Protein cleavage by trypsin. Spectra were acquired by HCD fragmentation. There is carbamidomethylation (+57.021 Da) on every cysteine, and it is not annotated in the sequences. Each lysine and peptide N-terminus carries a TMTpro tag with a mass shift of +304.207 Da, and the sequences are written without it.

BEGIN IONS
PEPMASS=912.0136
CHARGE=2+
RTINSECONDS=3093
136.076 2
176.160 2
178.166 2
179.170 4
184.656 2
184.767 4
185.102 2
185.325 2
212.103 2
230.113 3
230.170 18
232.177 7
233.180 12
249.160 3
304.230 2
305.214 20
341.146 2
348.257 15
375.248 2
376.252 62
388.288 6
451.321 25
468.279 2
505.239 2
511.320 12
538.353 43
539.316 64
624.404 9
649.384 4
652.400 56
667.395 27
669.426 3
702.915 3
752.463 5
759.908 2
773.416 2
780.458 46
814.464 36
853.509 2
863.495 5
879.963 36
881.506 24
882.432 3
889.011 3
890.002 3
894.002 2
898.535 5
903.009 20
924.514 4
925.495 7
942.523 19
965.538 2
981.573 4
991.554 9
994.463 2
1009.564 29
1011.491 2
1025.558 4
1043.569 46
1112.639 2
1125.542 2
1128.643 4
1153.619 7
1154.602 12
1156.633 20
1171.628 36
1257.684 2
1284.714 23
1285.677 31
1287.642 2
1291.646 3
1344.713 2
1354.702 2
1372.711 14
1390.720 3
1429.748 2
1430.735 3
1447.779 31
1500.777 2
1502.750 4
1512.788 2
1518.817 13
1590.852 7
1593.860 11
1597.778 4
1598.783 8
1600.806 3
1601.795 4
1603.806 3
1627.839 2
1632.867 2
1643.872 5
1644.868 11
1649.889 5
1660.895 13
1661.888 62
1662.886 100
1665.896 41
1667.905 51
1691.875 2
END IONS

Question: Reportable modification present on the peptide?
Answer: No, none.

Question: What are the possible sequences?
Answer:
#1 AYIQTQFESK, probability 0.99

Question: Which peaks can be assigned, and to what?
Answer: b2 at 539.316, b1 at 376.252, b3 at 652.400, b4 at 780.458, y6 at 1043.569, y2 at 538.353, y4 at 814.464, y7 at 1171.628, y9 at 1447.779, b8 at 1285.677, b6 at 1009.564, y3 at 667.395, y1 at 451.321, b5 at 881.506, y8 at 1284.714, b7 at 1156.633, p-H2O²⁺ at 903.009, tag ion at 305.214, y5 at 942.523, a1 at 348.257, b9 at 1372.711, y7-NH3 at 1154.602, a2 at 511.320, a3 at 624.404, b6-H2O at 991.554, y5-NH3 at 925.495, y7-H2O at 1153.619, b5-H2O at 863.495, a4 at 752.463, a6 at 981.573, y6-H2O at 1025.558, y3-H2O at 649.384, a7 at 1128.643, y5-H2O at 924.514, int QT at 230.113, a8 at 1257.684, a9 at 1344.713, immonium Y at 136.076, b9-H2O at 1354.702, int QT-H2O at 212.103, int QTQF at 505.239, a5 at 853.509

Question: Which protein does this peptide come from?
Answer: Guanine nucleotide-binding protein G(o) subunit alpha (Gnao1, P18872), residues 302 to 311.

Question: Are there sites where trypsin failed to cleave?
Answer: No missed sites.

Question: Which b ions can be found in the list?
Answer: b1, b2, b3, b4, b5, b6, b7, b8 and b9.